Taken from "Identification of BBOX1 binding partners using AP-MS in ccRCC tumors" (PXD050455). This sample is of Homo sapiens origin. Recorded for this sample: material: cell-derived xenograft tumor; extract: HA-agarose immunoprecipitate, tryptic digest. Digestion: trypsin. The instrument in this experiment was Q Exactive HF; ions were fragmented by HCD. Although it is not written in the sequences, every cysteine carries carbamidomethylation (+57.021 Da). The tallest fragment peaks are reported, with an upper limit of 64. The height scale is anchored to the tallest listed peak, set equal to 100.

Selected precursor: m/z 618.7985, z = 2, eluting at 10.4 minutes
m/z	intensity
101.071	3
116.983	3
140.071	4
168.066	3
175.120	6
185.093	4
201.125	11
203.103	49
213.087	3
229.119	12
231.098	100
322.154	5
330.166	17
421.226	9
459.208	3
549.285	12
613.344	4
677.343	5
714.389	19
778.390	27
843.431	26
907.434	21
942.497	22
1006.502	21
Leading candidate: TEVETQQVM(+15.99)R (almost certain)
Mods: oxidation on M9 | Elemental formula: C49H85N15O20S | Calculated mass: 1235.5816 Da | Matched intensity: 91% | Bonds covered: 8 of 9 | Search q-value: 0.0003 | Protein's organism: Homo sapiens | Observed mass: 1235.582 Da
Peaks accounted for: y1 (175.120) | y2 (322.154) | y3 (421.226) | y4 (549.285) | y5 (677.343) | y6 (778.390) | y7 (907.434) | y8 (1006.502) | b2 (231.098) | b3 (330.166) | b4 (459.208) | y5-CH4SO (613.344) | y6-CH4SO (714.389) | y7-CH4SO (843.431) | b2-H2O (213.087) | a2 (203.103) | int. EV-CO (201.125) | int. EV (229.119) | imm. Q (101.071)